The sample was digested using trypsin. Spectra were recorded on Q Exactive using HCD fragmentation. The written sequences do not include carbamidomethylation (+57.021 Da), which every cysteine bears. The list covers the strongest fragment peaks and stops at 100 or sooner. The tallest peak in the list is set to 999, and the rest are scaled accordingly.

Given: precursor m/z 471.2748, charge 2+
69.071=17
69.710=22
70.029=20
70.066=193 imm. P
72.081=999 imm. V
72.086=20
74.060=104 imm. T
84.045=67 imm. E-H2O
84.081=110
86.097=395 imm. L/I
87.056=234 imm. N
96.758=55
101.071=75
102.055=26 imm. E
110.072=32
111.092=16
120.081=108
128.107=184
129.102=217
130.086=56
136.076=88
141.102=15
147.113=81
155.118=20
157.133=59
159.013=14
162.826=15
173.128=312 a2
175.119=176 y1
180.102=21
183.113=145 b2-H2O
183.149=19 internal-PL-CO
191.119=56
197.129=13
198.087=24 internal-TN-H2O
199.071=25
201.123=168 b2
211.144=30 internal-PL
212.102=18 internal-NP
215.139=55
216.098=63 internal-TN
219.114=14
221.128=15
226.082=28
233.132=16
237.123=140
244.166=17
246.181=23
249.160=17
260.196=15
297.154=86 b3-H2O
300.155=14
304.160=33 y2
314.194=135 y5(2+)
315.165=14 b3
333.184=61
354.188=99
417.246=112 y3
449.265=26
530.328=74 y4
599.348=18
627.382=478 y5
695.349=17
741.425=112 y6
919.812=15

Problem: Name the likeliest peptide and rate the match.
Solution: VTNPLIER (prob. 0.99)